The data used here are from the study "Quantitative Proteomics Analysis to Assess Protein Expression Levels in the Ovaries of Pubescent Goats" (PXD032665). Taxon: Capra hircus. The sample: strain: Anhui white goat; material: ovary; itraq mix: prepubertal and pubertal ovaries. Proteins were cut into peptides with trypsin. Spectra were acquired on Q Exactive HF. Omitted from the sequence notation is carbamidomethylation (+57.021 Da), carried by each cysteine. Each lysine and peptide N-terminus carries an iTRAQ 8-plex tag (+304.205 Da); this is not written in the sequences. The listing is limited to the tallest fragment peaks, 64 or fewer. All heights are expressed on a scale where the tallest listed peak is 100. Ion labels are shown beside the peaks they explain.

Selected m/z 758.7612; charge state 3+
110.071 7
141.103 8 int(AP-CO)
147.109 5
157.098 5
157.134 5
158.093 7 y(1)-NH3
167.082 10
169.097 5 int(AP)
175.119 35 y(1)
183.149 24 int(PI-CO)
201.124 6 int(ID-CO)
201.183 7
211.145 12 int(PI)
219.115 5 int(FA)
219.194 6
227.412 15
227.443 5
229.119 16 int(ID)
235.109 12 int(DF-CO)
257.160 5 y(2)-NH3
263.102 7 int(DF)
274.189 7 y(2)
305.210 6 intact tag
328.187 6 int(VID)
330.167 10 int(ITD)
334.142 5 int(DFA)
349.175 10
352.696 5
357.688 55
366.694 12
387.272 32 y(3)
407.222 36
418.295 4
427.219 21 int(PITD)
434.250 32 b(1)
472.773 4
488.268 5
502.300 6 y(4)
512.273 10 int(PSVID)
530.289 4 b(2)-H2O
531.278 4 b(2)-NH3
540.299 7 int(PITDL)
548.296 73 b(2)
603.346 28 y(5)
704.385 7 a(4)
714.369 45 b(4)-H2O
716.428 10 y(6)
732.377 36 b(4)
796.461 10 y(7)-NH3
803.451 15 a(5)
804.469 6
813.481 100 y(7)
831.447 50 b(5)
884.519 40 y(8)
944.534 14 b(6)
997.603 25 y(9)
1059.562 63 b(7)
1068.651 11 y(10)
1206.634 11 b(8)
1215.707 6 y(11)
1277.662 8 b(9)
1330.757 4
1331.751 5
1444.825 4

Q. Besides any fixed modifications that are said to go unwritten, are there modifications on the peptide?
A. No, none to report.

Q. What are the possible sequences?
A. ENPSVIDFALAPITDLVR (99%)

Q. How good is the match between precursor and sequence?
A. Calc. m/z 758.7597, error +1.9 ppm.